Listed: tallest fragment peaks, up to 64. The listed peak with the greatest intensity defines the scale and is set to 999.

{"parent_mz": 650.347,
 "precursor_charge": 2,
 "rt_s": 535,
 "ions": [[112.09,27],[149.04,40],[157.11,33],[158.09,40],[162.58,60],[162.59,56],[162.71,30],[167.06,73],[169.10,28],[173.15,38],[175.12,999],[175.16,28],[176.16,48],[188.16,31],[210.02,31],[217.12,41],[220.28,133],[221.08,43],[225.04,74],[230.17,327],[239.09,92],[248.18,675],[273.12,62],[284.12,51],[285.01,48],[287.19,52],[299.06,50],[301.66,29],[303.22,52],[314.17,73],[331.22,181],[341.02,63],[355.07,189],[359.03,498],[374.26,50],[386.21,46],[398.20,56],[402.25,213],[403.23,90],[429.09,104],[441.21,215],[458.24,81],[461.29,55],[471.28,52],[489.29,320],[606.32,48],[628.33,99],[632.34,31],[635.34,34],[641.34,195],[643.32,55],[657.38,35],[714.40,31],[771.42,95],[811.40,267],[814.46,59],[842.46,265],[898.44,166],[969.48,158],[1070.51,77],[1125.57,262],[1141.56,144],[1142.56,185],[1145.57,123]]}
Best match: [+229.1629]-TASPAGGAPADR - high, 99%
Modified residues: a TMT 6/10/11-plex tag on the N-terminus; Molecular formula: C51[13C]4H91N16[15N]O19; Calculated monoisotopic mass: 1298.6782 Da; Intensity explained: 55%; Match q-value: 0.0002; Measured neutral mass: 1298.679 Da
Annotation: imm. R-NH3 at 112.09; y1-H2O at 157.11; y1-NH3 at 158.09; internal PA at 169.10; y1 at 175.12; whole tag at 230.17; y2-NH3 at 273.12; internal PAD at 284.12; a1 at 303.22; b1 at 331.22; a2 at 374.26; b2 at 402.25; y4-NH3 at 441.21; y4 at 458.24; a3 at 461.29; b3-H2O at 471.28; b3 at 489.29; precursor-H2O(2+) at 641.34; y7 at 643.32; b5 at 657.38; b6 at 714.40; b7 at 771.42; y9 at 811.40; a8 at 814.46; b8 at 842.46; y10 at 898.44; y11 at 969.48; b11 at 1125.57

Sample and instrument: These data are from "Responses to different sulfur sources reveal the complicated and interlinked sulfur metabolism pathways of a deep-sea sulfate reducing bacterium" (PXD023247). This one is from Oceanidesulfovibrio marinus. enzyme=trypsin. Spectra were acquired by HCD fragmentation; the instrument was Q Exactive Plus.